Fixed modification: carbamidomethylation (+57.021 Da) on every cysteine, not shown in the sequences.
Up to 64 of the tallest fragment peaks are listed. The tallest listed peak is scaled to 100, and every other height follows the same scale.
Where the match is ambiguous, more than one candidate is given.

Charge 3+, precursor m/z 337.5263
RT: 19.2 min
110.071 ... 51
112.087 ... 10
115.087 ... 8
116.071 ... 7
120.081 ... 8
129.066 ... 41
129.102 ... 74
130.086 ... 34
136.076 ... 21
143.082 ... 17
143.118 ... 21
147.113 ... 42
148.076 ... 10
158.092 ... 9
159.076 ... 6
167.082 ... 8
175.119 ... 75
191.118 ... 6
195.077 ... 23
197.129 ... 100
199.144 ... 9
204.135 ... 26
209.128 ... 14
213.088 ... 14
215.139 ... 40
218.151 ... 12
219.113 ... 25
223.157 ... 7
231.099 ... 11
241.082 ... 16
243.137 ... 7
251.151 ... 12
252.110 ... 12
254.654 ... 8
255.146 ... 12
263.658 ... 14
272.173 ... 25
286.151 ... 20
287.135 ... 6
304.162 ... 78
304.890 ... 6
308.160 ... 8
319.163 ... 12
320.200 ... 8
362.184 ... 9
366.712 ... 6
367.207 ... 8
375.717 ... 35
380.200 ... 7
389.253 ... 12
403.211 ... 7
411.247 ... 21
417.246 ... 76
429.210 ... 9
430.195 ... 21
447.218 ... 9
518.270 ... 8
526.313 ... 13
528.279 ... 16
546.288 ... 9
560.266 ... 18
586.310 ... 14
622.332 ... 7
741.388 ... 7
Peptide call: EIELHNKK
Probability correct: 98%
PTMs: none
Chemical formula: C44H75N13O14
Calculated mass: 1009.5556 Da
Precursor mass error: +1.4 ppm
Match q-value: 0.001
Fragment ions:
129.102,y1-H2O
110.071,H immonium
147.113,y1
215.139,a2
375.717,y6-H2O²⁺
130.086,y1-NH3
263.658,y4²⁺
526.313,y4
255.146,y4-NH3²⁺
389.253,y3
320.200,y5²⁺
243.137,b2
622.332,b5

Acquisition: Species: Bombyx mori. Proteolysis: trypsin. Instrument: Orbitrap Exploris 480, HCD.